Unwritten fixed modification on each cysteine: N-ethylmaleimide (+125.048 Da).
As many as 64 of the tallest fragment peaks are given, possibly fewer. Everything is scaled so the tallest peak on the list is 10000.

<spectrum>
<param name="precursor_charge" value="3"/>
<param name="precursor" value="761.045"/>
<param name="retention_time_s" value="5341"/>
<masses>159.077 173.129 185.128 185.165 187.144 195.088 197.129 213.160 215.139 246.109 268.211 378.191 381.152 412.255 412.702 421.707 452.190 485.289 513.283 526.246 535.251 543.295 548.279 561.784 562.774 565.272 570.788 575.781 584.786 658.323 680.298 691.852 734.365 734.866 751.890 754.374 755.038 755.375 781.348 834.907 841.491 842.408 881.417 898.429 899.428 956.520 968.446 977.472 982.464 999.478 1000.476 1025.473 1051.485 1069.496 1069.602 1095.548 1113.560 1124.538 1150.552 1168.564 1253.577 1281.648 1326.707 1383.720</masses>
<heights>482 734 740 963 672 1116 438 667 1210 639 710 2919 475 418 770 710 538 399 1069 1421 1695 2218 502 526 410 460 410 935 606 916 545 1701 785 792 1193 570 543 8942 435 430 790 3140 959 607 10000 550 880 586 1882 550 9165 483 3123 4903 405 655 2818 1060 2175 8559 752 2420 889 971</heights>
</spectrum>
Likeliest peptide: VIYHPNEDTVITGSPDMNIR(+10)
Posterior probability: 0.99
Could also be: none
PTMs: a heavy SILAC label on R20
Molecular formula: C92[13C]6H155N23[15N]4O33S
Monoisotopic mass: 2280.1084 Da
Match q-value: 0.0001
Species: Drosophila melanogaster
Residues the ladder does not order: V1-I2, Y3-H4, P5-D8, N18-I19
Assignments: 159.077 (int(TG)), 185.128 (y1), 185.165 (a2), 187.144 (int(IT-CO)), 197.129 (int(IT-H2O)), 213.160 (b2), 215.139 (int(IT)), 246.109 (int(TGS)), 378.191 (y6(2+)), 412.255 (y3), 412.702 (y7-H2O(2+)), 421.707 (y7(2+)), 485.289 (a4), 513.283 (b4), 526.246 (b9-H2O(2+)), 535.251 (b9(2+)), 543.295 (y4), 548.279 (y10-H2O(2+)), 575.781 (b10-H2O(2+)), 584.786 (b10(2+)), 658.323 (y5), 691.852 (b12(2+)), 755.038 (prec-H2O(3+)), 755.375 (y6), 842.408 (y7), 881.417 (y8-H2O), 899.428 (y8), 968.446 (b8), 982.464 (y9-H2O), 1000.476 (y9), 1051.485 (b9-H2O), 1069.496 (b9), 1095.548 (y10-H2O), 1113.560 (y10), 1150.552 (b10-H2O), 1168.564 (b10), 1281.648 (b11)

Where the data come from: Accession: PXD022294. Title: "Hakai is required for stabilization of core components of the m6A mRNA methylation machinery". The sample was obtained from Drosophila melanogaster. The protease here was trypsin. Setup: Q Exactive Plus, HCD.